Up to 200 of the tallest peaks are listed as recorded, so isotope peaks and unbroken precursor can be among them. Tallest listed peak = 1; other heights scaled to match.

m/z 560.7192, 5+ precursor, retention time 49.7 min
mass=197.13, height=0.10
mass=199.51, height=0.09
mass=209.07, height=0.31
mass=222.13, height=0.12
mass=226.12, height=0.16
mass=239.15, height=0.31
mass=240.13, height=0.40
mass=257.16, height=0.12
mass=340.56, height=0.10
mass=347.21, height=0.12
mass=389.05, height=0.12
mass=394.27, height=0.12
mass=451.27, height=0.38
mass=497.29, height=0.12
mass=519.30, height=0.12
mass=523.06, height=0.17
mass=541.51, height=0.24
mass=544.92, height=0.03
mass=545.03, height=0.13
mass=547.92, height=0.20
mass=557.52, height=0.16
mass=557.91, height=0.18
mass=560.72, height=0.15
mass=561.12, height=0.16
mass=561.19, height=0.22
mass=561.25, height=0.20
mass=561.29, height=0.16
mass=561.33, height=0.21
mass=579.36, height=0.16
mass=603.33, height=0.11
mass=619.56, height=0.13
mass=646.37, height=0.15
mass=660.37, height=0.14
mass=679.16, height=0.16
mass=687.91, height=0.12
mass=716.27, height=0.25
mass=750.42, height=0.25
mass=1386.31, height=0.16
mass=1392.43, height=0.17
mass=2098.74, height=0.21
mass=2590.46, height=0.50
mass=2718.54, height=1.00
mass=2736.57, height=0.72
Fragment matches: 451.27 y3 | 579.36 y4 | 347.21 y5^2 | 750.42 y6 | 257.16 b2 | 239.15 b2-18 | 240.13 b2-17 | 547.92 precursor-64^5 | 560.72 precursor^5
Interpretation: KQKQNRPIPQWIRM(+15.99)KTGNKIRY
Match confidence: 60%
Measured neutral mass: 2798.560 Da

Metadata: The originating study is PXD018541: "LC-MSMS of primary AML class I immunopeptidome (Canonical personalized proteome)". Taxon: Homo sapiens. Recorded for this sample: material: leukemic blasts; clinical group: acute myeloid leukemia; extract: MHC class I peptides. Keep in mind that nobody digested this sample with a protease before measuring it. Mass spectrometer used: Q Exactive HF.